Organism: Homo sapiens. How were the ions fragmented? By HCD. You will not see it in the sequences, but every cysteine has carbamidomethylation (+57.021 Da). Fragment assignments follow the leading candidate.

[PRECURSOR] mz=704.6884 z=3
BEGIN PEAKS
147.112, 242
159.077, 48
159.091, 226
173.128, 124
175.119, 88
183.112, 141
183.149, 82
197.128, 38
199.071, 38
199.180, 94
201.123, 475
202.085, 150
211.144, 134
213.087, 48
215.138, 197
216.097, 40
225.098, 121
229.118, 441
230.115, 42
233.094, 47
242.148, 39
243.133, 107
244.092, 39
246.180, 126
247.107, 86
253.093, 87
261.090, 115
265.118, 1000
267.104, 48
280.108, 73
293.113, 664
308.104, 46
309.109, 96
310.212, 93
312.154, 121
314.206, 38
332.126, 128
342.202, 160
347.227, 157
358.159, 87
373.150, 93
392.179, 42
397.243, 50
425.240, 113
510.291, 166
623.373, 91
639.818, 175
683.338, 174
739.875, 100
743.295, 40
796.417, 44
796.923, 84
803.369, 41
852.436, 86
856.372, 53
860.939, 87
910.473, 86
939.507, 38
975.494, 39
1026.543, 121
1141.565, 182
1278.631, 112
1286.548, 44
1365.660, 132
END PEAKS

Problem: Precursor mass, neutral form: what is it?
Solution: 2111.043 Da, i.e. (m/z − 1.00728) × 3.

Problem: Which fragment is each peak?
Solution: 147.112 = y1; 246.180 = y2; 347.227 = y3; 510.291 = y4; 623.373 = y5; 939.507 = y8; 1026.543 = y9; 1141.565 = y10; 1278.631 = y11; 639.818 = y11^2; 1365.660 = y12; 683.338 = y12^2; 739.875 = y13^2; 796.417 = y14^2; 860.939 = y15^2; 910.473 = y16^2; 293.113 = b2; 392.179 = b3; 265.118 = a2; 173.128 = int LS-CO; 183.112 = int LS-H2O; 201.123 = int LS; 215.138 = int EI-CO; 216.097 = int SQ; 225.098 = int SH; 229.118 = int EV; 242.148 = int QL; 243.133 = int EI; 253.093 = int HD; 314.206 = int ILS; 342.202 = int VEI; 358.159 = int EVE

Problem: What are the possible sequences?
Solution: YEVEILSHDSTSQLYTVK
Est. probability: 99%

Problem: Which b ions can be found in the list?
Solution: b2 and b3.

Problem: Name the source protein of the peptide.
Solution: Delta(14)-sterol reductase LBR (LBR, Q14739), residues 23 to 40.

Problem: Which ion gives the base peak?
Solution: Ion a2 is the peak at m/z 265.118: the first 2 residues (YE), charge 1+, minus CO.